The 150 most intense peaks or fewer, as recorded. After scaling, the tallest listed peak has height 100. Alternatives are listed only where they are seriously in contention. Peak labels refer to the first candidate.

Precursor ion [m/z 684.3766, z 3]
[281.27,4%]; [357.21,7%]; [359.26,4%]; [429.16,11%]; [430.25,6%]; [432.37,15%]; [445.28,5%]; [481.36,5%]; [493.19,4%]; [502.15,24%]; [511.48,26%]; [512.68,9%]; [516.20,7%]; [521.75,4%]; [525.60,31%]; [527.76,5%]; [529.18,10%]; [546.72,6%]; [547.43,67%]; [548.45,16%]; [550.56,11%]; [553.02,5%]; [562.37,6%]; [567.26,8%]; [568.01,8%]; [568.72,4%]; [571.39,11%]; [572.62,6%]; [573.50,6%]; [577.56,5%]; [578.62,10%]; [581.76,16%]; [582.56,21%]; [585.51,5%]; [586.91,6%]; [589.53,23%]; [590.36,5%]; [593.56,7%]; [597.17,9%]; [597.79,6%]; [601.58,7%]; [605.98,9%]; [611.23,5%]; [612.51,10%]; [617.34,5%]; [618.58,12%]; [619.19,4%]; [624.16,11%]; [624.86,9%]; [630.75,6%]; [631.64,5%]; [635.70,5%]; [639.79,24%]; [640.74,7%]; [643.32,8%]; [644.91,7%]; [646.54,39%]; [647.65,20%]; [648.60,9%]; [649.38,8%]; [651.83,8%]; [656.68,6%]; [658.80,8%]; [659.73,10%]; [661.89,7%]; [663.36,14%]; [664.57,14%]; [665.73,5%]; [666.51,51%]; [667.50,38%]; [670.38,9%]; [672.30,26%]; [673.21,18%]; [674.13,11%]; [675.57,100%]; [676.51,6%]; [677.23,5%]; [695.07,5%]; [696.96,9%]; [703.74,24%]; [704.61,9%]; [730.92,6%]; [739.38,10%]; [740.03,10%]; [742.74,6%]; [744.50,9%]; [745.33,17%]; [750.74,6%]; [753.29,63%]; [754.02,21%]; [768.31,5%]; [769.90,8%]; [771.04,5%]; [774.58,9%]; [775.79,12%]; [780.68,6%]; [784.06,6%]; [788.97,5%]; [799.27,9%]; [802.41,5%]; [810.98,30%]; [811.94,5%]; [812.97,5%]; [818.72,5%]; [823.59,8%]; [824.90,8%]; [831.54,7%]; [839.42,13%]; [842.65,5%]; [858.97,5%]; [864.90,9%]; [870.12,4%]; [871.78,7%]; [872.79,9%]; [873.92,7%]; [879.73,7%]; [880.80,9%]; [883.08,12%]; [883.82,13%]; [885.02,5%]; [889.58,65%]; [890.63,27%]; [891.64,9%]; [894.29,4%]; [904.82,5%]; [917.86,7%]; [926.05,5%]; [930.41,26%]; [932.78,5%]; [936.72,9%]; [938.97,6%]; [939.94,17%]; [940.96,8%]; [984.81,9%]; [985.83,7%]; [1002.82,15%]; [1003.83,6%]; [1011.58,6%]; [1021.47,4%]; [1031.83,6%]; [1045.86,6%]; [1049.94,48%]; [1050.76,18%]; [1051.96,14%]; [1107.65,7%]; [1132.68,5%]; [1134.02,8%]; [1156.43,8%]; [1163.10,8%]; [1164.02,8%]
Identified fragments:
432.37  y4
547.43  y5 +D
646.54  y6 +V
774.58  y7 +Q
889.58  y8 +D
1002.82  y9 +I
502.15  y9++
879.73  b8
936.72  b9 +G
1049.94  b10 +I
525.60  b10++
639.79  b12++ +ID
703.74  b13++ +Q
753.29  b14++ +V
839.42  b16++ +DG
548.45  y5 isotope
647.65  y6 isotope
890.63  y8 isotope
1003.83  y9 isotope
1050.76  b10 isotope
Interpretation: SLSVHLIEGIIDQVDGTVR
Confidence in the match: 99%
Next best: none
Molecular formula: C89H151N25O30 | Theoretical neutral mass: 2050.1059 Da | Mass error: +1.0 ppm | Bond coverage: 9 of 18 | Precursor neutral mass: 2050.108 Da | Order not shown by the fragments: S1-E8, T17-R19

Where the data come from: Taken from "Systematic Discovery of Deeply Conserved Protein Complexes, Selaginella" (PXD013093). Sample origin: Selaginella moellendorffii. Co-fractionation mass spectrometry of a native protein extract from the spike moss Selaginella moellendorffii to discover conserved protein complexes. One extract from green tissue was separated by size exclusion chromatography and by a triple-column ion exchange series, and each fraction was analysed by LC-MS/MS. Sample details: run type: fraction series; material: green tissue; extract: native protein extract, size exclusion chromatography; fraction: SEC fraction 04. enzyme=trypsin. These spectra were measured on Orbitrap Fusion Lumos. Fragment tolerance: 0.5 m/z.